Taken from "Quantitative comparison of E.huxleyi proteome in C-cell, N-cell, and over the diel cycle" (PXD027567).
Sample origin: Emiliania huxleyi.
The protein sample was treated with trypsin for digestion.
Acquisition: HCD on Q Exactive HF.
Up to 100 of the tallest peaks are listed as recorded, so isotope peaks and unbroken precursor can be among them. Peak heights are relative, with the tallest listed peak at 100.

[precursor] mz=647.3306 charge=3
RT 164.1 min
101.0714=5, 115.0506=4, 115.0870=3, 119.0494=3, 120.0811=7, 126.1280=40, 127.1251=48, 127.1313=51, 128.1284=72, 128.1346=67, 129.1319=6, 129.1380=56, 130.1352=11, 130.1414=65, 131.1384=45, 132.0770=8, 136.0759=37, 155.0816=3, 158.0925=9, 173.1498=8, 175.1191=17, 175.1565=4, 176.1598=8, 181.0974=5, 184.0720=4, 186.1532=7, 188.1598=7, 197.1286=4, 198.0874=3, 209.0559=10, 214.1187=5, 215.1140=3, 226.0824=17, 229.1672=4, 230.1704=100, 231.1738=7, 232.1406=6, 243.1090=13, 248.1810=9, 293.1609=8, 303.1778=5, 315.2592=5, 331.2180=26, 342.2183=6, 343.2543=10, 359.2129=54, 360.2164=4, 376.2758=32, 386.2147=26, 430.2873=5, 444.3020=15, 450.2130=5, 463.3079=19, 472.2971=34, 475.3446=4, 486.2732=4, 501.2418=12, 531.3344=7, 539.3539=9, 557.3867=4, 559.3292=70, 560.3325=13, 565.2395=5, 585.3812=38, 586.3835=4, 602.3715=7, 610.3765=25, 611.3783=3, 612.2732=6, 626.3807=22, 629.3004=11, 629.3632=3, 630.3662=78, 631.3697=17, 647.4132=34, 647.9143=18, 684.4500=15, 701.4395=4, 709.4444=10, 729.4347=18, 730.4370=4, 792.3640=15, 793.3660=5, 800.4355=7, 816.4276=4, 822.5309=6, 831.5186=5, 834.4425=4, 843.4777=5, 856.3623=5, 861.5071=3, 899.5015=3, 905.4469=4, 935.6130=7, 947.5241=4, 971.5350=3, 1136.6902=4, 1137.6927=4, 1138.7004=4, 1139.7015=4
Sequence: (tmt)-LTDAVNQLYQDM(ox)AGR
Match confidence: 0.99
PTMs: a TMT 6/10/11-plex tag on the N-terminus and oxidation on M12
Chemical formula: C79[13C]4H135N22[15N]O28S
Calculated mass: 1938.9672 Da
Mass error: +1.4 ppm
Cleavages seen: 13 of 14
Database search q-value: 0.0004
Observed mass: 1938.970 Da
Interpreted peaks: 175.1191 = y1, 232.1406 = y2, 303.1778 = y3, 450.2130 = y4, 565.2395 = y5, 856.3623 = y7, 343.2543 = b1, 444.3020 = b2, 559.3292 = b3, 630.3662 = b4, 729.4347 = b5, 843.4777 = b6, 971.5350 = b7, 158.0925 = y1-NH3, 215.1140 = y2-NH3, 386.2147 = y4-CH4SO, 501.2418 = y5-CH4SO, 629.3004 = y6-CH4SO, 792.3640 = y7-CH4SO, 905.4469 = y8-CH4SO, 315.2592 = a1, 531.3344 = a3, 602.3715 = a4, 701.4395 = a5, 101.0714 = imm Q, 136.0759 = imm Y, 230.1704 = whole tag, 126.1280 = tag reporter, 127.1251 = tag reporter, 127.1313 = tag reporter, 128.1284 = tag reporter, 128.1346 = tag reporter, 129.1319 = tag reporter, 129.1380 = tag reporter, 130.1352 = tag reporter, 130.1414 = tag reporter, 131.1384 = tag reporter, 231.1738 = whole tag isotope, 560.3325 = b3 isotope, 631.3697 = b4 isotope, 730.4370 = b5 isotope, 793.3660 = y7-CH4SO isotope